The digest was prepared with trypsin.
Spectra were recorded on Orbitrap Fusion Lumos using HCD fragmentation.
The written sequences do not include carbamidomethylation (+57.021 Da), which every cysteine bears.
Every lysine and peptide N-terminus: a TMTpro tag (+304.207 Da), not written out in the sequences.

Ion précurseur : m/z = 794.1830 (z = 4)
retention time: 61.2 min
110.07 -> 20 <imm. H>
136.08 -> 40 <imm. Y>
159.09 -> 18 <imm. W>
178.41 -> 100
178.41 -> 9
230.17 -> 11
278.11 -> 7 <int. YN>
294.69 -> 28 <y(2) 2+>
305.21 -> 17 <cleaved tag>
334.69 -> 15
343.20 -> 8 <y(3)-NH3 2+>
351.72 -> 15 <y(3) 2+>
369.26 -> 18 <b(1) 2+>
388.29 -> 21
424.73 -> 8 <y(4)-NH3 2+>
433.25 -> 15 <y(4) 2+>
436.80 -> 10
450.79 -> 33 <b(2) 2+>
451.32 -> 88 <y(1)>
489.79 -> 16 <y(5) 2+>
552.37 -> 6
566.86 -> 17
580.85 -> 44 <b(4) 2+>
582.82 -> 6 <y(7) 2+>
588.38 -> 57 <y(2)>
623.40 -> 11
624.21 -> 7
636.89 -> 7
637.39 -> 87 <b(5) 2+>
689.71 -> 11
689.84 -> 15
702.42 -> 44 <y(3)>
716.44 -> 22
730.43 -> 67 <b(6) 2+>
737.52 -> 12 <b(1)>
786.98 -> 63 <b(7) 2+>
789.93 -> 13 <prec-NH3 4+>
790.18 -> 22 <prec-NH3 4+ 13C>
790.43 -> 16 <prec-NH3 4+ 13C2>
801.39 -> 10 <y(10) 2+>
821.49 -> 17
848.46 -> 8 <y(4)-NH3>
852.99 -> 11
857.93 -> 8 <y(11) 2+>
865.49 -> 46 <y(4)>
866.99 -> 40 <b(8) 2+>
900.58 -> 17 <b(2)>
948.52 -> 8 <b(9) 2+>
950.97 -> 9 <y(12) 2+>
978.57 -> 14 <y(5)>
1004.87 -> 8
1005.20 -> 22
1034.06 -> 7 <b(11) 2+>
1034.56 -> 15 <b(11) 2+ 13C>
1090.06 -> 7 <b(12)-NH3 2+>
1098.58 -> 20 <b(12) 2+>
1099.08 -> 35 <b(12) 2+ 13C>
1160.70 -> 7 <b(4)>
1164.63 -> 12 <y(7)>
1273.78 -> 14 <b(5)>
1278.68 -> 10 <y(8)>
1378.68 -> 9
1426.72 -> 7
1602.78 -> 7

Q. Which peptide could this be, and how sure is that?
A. KYPYLWLCYNGEIYNHK
Est. probability: 99%

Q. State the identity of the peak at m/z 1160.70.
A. The annotation at m/z 1160.70 is b(4), which stands for the first 4 residues (KYPY), charge 1+.

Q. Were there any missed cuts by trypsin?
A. The enzyme failed to cut after K1, giving a count of 1.

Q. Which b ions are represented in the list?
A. b1, b2, b4, b5, b6, b7, b8, b9, b11 and b12.

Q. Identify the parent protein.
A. Asparagine synthetase [glutamine-hydrolyzing] (ASNS, P08243), residues 66 to 82.